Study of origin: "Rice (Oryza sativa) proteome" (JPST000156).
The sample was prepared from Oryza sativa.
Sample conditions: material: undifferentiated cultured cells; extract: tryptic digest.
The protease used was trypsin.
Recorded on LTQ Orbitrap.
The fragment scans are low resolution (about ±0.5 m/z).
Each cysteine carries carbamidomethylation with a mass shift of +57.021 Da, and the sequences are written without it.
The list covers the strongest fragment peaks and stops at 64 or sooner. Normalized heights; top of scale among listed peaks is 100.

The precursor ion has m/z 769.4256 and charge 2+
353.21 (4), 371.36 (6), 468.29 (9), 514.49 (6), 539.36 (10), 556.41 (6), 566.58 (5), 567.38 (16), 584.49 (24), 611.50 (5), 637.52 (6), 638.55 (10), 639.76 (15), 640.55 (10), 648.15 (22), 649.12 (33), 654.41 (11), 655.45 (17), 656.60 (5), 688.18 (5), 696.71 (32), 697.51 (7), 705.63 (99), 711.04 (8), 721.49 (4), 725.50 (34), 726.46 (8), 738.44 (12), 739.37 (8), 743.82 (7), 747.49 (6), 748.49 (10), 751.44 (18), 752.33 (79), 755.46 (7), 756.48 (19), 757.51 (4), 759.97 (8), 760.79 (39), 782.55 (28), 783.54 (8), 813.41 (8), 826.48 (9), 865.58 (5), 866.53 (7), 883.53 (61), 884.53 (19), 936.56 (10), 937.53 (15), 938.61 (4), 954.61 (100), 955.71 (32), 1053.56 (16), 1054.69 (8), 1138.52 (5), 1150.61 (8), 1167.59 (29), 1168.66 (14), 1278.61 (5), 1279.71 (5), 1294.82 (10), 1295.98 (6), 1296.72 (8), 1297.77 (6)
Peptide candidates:
1. KIENVATGPNNRPK, firm, 99%
Modifications: none
Elemental formula: C65H112N22O21
Explained intensity: 78%
Backbone bonds with an ion: 11 of 13
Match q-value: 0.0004
Precursor neutral mass: 1536.837 Da
Labelled peaks: 353.21 is b3-H2O, 371.36 is b3, 468.29 is b4-NH3, 514.49 is y4, 556.41 is a5, 567.38 is b5-NH3, 584.49 is b5 or y11^2, 611.50 is y5-NH3, 637.52 is b6-H2O, 638.55 is b6-NH3, 648.15 is b12^2, 649.12 is y12^2, 655.45 is b6, 656.60 is b6 13C, 696.71 is b13^2 or y13-H2O^2, 705.63 is y13^2, 725.50 is y6, 726.46 is y6 13C, 738.44 is b7-H2O, 756.48 is b7, 757.51 is b7 13C, 760.79 is precursor-H2O^2, 782.55 is y7, 783.54 is y7 13C, 813.41 is b8, 865.58 is y8-H2O, 866.53 is y8-NH3, 883.53 is y8, 884.53 is y8 13C, 936.56 is y9-H2O, 937.53 is y9-NH3, 938.61 is y9-NH3 13C, 954.61 is y9, 955.71 is y9 13C, 1053.56 is y10, 1054.69 is y10 13C, 1138.52 is b11, 1150.61 is y11-NH3, 1167.59 is y11, 1168.66 is y11 13C, 1294.82 is b12, 1295.98 is b12 13C, 1296.72 is y12, 1297.77 is y12 13C